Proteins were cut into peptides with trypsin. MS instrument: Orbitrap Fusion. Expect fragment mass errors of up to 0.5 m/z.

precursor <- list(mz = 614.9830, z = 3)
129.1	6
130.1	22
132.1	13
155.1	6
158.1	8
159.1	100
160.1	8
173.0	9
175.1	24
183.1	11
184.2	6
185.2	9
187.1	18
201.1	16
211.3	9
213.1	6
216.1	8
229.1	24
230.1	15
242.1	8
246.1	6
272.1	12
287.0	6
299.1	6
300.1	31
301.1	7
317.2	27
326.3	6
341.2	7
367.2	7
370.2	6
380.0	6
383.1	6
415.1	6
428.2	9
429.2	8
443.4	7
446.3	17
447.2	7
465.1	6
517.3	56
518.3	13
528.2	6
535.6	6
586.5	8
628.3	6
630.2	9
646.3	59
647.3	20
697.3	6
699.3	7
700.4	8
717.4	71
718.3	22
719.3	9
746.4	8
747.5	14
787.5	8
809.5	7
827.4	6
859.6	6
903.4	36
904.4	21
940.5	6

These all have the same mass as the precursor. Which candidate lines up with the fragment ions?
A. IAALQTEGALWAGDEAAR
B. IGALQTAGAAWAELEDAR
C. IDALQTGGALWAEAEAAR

Selected: C, IDALQTGGALWAEAEAAR. b and y ions matched: 6 for A, 4 for B and 14 for C.

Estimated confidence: almost certain
Fragment assignments:
159.1 W immonium
717.4 y7+
646.3 y6+
517.3 y5+
903.4 y8+
300.1 b3+
317.2 y3+
229.1 b2+
175.1 y1+
718.3 y7+ isotope
904.4 y8+ isotope
647.3 y6+ isotope
446.3 y4+
201.1 a2+
518.3 y5+ isotope
272.1 a3+
428.2 y4-H2O+
158.1 y1-NH3+
700.4 y7-NH3+
447.2 y4+ isotope
809.5 b9-H2O+
827.4 b9+
299.1 y3-H2O+
246.1 y2+
628.3 y6-H2O+
940.5 b10+